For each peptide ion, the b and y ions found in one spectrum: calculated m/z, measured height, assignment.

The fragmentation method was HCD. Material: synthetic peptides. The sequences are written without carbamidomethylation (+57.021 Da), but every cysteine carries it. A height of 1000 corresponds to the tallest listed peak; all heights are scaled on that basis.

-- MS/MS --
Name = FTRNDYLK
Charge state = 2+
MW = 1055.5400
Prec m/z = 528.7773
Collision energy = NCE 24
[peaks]
147.113, Intensität 820 = y(1)
249.123, Intensität 20 = b(2)
260.197, Intensität 210 = y(2)
317.651, Intensität 20 = b(5)²⁺
399.182, Intensität 80 = b(6)²⁺
404.719, Intensität 20 = y(6)²⁺
405.224, Intensität 30 = b(3)
423.260, Intensität 520 = y(3)
455.243, Intensität 50 = y(7)²⁺
455.725, Intensität 20 = b(7)²⁺
519.267, Intensität 30 = b(4)
538.287, Intensität 10 = y(4)
634.294, Intensität 760 = b(5)
652.330, Intensität 20 = y(5)
797.358, Intensität 570 = b(6)
808.431, Intensität 10 = y(6)
910.442, Intensität 1000 = b(7)

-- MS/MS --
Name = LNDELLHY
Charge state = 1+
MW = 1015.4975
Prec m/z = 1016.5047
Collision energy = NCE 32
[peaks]
228.134, Intensität 40 = b(2)
319.140, Intensität 1000 = y(2)
343.161, Intensität 120 = b(3)
432.224, Intensität 190 = y(3)
472.204, Intensität 380 = b(4)
545.308, Intensität 50 = y(4)
585.288, Intensität 250 = b(5)
674.351, Intensität 50 = y(5)
698.372, Intensität 40 = b(6)
789.378, Intensität 40 = y(6)
835.431, Intensität 170 = b(7)
903.421, Intensität 30 = y(7)

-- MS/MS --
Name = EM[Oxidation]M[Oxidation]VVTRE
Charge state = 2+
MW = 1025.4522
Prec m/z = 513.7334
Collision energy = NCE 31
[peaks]
148.060, Intensität 280 = y(1)
277.085, Intensität 90 = b(2)
304.162, Intensität 130 = y(2)
375.694, Intensität 130 = y(6)²⁺
405.209, Intensität 670 = y(3)
424.121, Intensität 30 = b(3)
449.212, Intensität 110 = y(7)²⁺
504.278, Intensität 1000 = y(4)
603.346, Intensität 410 = y(5)
750.381, Intensität 450 = y(6)